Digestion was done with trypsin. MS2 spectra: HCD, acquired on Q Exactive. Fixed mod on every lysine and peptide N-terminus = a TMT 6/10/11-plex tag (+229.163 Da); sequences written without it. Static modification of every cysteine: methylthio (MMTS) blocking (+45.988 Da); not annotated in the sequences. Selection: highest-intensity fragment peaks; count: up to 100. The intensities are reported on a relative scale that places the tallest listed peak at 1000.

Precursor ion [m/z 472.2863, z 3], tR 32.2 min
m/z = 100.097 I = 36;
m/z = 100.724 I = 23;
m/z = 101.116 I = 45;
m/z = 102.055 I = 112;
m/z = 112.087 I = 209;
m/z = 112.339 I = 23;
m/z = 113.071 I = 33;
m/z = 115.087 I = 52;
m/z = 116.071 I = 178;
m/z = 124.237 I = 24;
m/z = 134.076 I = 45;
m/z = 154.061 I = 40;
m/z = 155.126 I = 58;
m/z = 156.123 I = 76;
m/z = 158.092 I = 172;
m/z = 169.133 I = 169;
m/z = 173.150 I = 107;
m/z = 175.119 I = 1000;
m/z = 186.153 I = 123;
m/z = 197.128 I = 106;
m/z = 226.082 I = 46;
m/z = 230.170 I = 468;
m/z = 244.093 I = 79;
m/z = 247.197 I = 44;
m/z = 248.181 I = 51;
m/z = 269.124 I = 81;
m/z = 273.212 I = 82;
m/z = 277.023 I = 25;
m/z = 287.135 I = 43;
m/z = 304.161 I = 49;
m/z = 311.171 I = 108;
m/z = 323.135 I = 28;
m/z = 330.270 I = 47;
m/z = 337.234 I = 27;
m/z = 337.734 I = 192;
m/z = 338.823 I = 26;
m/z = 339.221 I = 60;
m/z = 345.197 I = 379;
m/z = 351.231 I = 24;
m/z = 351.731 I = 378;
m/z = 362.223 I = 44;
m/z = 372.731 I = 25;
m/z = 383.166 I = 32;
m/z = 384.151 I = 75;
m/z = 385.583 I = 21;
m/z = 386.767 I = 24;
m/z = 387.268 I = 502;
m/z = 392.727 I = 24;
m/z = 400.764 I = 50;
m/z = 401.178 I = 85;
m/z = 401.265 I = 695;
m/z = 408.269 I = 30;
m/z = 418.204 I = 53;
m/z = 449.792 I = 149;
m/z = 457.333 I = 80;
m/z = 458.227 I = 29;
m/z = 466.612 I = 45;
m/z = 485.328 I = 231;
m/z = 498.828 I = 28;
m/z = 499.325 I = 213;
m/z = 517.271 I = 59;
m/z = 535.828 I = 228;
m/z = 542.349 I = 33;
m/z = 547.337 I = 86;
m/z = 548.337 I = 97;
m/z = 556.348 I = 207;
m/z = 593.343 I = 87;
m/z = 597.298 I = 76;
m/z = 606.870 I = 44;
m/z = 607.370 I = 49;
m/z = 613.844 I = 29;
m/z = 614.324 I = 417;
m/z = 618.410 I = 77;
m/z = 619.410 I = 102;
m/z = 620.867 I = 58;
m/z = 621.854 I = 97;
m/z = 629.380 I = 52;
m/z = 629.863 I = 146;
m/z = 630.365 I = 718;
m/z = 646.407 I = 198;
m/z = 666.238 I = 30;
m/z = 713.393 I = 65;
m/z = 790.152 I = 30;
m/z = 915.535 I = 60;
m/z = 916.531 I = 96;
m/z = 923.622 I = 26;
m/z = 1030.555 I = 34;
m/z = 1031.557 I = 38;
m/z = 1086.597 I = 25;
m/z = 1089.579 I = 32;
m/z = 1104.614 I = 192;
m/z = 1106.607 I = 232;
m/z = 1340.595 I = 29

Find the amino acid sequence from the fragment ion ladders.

For precursor m/z 472.2863 and charge 3+: neutral mass 1413.837 Da.

In the y series, reading runs from the C-terminus and begins at water plus a proton (19.018):
y1 175.119: +156.101 = R
y2 304.161: +129.042 = E
y3 418.204: +114.043 = N
y4 517.271: +99.067 = V
y5 614.324: +97.053 = P
y6 713.393: +99.069 = V
Step from the final y ion to the whole peptide (MH+): 701.45 = a gap consistent with D + K(+229.16), after taking off the terminal +229.16

From these steps alone: [701.45 Da]VPVNER.

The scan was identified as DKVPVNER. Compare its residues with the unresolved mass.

701.45 = [TMT6plex]-DK[TMT6plex] (calculated 701.448)
Whole peptide: calculated 1413.835 Da, measured 1413.837.

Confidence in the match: 0.99
Matched peaks: [(102.055, "immonium E"), (112.087, "immonium R-NH3"), (158.092, "y1-NH3"), (169.133, "int VP-CO"), (175.119, "y1"), (197.128, "int VP"), (226.082, "int NE-H2O"), (230.170, "tag ion"), (244.093, "int NE"), (287.135, "y2-NH3"), (304.161, "y2"), (311.171, "int PVN"), (345.197, "b1"), (351.731, "b2^2+"), (401.178, "y3-NH3"), (401.265, "b3^2+"), (418.204, "y3"), (449.792, "b4^2+"), (457.333, "int KV"), (466.612, "prec-NH3^3+"), (499.325, "b5^2+"), (517.271, "y4"), (535.828, "y7^2+"), (547.337, "b6-H2O^2+"), (556.348, "b6^2+"), (597.298, "y5-NH3"), (614.324, "y5"), (620.867, "b7^2+"), (713.393, "y6")]